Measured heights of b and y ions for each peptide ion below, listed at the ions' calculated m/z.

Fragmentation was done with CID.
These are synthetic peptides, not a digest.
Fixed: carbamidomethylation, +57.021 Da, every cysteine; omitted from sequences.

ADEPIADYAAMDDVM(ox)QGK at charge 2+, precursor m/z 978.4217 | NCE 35
316.114 2 b3
332.193 5 y3
479.228 14 y4
526.251 13 b5
541.236 1 y10²⁺
578.297 11 y5
597.288 11 b6
680.281 4 y12²⁺
693.324 17 y6
712.315 25 b7
715.800 3 y13²⁺
772.342 8 y14²⁺
808.351 48 y7
820.868 100 y15²⁺
875.378 29 b8
885.390 15 y16²⁺
939.391 53 y8
946.415 88 b9
1010.428 67 y9
1017.452 42 b10
1081.465 57 y10
1148.493 22 b11
1244.529 24 y11
1263.520 11 b12
1359.556 30 y12
1378.547 3 b13
1430.593 28 y13
1477.615 6 b14
1543.677 2 y14
1624.651 2 b15
1640.729 1 y15
1752.709 5 b16
1769.772 1 y16
1809.731 3 b17

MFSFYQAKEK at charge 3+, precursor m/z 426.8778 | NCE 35
147.113 1 y1
238.147 1 y4²⁺
276.155 1 y2
279.116 10 b2
302.177 1 y5²⁺
366.148 1 b3
383.708 2 y6²⁺
404.250 1 y3
457.243 3 y7²⁺
475.287 1 y4
500.759 100 y8²⁺
513.217 1 b4
574.293 77 y9²⁺
603.346 1 y5
676.280 1 b5
766.409 1 y6
804.339 1 b6
875.376 1 b7
913.478 1 y7
1000.510 1 y8
1003.471 1 b8

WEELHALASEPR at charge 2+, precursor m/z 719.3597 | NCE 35
272.172 61 y2
316.129 13 b2
372.206 3 y7²⁺
401.214 6 y3
440.735 14 y8²⁺
445.172 18 b3
488.246 29 y4
497.277 10 y9²⁺
519.256 1 b9²⁺
558.256 11 b4
559.283 55 y5
561.799 33 y10²⁺
583.777 5 b10²⁺
626.320 12 y11²⁺
632.304 5 b11²⁺
672.367 60 y6
695.315 45 b5
743.405 86 y7
766.352 40 b6
879.436 41 b7
880.464 100 y8
950.473 31 b8
993.548 31 y9
1037.505 9 b9
1122.590 23 y10
1166.548 48 b10
1251.633 1 y11
1263.600 4 b11

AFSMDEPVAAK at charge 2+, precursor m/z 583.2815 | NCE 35
218.150 11 y2
219.113 22 b2
243.158 4 y5²⁺
289.187 13 y3
306.145 12 b3
365.193 2 y7²⁺
388.255 3 y4
437.185 8 b4
474.229 27 y9²⁺
485.308 25 y5
552.212 29 b5
614.351 19 y6
681.255 11 b6
729.378 52 y7
778.308 2 b7
860.418 25 y8
877.376 11 b8
947.450 100 y9
948.413 55 b9
1019.450 24 b10
1094.519 1 y10